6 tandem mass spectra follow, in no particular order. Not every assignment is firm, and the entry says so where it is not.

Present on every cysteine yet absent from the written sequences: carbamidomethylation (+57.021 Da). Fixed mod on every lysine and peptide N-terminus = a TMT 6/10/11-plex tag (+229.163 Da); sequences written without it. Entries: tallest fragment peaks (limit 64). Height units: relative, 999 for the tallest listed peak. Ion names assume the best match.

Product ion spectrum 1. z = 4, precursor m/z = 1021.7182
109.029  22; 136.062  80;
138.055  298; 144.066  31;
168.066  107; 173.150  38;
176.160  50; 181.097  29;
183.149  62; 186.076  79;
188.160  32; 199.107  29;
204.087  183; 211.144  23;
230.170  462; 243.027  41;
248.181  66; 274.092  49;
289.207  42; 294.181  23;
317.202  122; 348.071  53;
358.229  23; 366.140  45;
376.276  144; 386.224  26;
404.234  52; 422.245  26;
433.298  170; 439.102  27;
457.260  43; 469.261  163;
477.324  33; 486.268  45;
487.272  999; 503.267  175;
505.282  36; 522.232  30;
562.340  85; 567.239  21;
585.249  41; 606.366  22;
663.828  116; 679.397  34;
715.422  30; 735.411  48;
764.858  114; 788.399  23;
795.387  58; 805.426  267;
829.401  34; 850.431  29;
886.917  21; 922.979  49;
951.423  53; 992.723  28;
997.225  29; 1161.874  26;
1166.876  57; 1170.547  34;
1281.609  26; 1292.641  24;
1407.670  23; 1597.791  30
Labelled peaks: no assignments
Proposed peptide: no peptide assigned

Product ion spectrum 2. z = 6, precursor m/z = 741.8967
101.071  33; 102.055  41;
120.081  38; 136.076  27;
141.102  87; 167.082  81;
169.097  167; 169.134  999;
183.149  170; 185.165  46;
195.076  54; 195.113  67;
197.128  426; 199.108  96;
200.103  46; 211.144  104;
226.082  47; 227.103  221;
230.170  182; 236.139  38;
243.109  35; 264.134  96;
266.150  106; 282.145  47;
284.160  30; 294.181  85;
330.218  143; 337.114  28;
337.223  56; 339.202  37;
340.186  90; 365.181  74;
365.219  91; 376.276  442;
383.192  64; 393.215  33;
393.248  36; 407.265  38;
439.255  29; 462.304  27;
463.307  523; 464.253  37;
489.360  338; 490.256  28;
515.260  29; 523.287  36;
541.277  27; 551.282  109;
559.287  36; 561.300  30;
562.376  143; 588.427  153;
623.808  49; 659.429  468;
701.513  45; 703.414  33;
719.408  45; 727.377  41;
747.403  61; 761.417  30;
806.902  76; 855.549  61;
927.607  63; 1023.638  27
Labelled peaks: no assignments
Proposed peptide: no confident match

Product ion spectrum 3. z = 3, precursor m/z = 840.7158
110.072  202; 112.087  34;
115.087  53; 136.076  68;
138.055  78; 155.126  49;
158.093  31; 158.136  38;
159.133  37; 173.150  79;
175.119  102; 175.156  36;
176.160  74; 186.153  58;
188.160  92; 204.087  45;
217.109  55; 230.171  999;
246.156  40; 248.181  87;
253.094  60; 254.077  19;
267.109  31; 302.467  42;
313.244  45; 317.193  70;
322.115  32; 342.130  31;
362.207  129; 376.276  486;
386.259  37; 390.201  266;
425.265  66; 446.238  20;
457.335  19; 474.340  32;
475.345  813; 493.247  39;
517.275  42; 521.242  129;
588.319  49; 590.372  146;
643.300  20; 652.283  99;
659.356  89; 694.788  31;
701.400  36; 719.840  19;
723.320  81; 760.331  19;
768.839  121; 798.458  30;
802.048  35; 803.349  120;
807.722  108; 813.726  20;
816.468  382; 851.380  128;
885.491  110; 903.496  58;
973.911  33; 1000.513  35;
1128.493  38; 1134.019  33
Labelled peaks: whole tag (230.171); y2+ (475.345); y1+ (376.276); y5+ (816.468); b1+ (390.201); Imm-H (110.072); y3+ (590.372); a1+ (362.207); b2+ (521.242); b5+ (851.380); b10++ (768.839); b11-H3PO4++ (803.349); y6-H3PO4+ (885.491); p-H3PO4+++ (807.722); b3+ (652.283); b4+ (723.320); Imm-Y (136.076); internal HD (253.094); a2+ (493.247); b7+ (1128.493); y4-H2O+ (701.400); y7-H3PO4+ (1000.513); Imm-R-NH3 (112.087); b14-H3PO4++ (973.911); internal PED (342.130); y5-H2O+ (798.458); b10-NH3++ (760.331); y2-H2O+ (457.335)
Proposed peptide: CMMAQYNRHDS[+79.9663]PEDVK via the M+1 peak (0.99)
Chemical formula: C96[13C]8H166N27[15N]2O35PS3
Share of listed intensity explained: 73%
Bonds covered: 11 of 15

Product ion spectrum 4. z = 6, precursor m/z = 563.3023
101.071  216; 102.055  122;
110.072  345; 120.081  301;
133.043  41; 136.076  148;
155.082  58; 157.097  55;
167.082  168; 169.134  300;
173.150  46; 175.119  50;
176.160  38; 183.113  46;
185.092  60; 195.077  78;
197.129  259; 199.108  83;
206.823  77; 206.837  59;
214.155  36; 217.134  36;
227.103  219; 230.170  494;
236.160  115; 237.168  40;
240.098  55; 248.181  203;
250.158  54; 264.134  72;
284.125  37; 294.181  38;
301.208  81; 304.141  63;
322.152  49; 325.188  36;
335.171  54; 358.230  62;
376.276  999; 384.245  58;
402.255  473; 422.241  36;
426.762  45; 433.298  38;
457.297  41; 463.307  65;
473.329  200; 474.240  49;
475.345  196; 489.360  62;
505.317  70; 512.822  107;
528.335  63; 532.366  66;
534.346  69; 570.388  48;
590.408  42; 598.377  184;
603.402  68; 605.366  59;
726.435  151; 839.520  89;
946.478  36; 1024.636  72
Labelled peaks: no assignments
Proposed peptide: not identified

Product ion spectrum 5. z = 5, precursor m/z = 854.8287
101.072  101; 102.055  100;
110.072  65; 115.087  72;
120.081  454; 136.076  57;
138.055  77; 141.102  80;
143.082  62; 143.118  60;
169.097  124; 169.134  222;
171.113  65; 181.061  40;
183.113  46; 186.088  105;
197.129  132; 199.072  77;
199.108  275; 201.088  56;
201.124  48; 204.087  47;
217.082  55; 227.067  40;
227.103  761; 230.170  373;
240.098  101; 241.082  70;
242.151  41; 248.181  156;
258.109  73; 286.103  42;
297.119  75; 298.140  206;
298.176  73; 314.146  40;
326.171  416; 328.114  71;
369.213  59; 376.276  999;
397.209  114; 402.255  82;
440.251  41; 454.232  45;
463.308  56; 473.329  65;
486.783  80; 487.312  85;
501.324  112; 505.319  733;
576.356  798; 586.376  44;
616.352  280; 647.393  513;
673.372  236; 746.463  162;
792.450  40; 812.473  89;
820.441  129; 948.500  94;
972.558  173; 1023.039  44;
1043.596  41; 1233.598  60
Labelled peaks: no assignments
Proposed peptide: no reliable match

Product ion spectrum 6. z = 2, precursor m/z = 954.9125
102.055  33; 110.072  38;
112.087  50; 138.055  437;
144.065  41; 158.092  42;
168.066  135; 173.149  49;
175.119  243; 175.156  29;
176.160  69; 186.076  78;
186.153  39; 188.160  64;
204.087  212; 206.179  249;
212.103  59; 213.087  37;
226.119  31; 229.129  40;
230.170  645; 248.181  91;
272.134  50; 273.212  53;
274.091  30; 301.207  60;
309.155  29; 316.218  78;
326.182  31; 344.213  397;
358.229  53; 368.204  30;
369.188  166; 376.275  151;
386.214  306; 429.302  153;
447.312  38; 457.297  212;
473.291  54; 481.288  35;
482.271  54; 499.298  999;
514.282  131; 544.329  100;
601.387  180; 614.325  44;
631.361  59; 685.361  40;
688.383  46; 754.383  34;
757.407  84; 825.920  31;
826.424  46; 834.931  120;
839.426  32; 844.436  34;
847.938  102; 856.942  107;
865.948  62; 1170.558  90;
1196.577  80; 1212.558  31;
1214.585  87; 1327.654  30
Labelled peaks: y4+ (499.298); whole tag (230.170); b1+ (344.213); y3+ (386.214); y1+ (175.119); b2+ (457.297); y3-NH3+ (369.188); a2+ (429.302); b3+ (544.329); b6-H3PO4+ (757.407); a1+ (316.218); internal PN (212.103); b4+ (631.361); y4-NH3+ (482.271); Imm-R-NH3 (112.087); y2-NH3+ (272.134); b5+ (688.383); y5+ (614.325); y1-NH3+ (158.092); y6+ (685.361); y4-H2O+ (481.288); y7-H3PO4+ (754.383); y3-H2O+ (368.204)
Proposed peptide: NISSGS[+79.9663]TTS[+79.9663]ADLPNR (0.55) or NISSGSTT[+79.9663]S[+79.9663]ADLPNR (0.10) or NISSGST[+79.9663]TS[+79.9663]ADLPNR (0.10) or NISSGS[+79.9663]TT[+79.9663]SADLPNR (0.05) or something else (0.20)
The doubt is over which residue is modified.

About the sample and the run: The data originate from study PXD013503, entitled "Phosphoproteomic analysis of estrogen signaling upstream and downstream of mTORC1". Sample source (organism): Homo sapiens. Recorded on Q Exactive.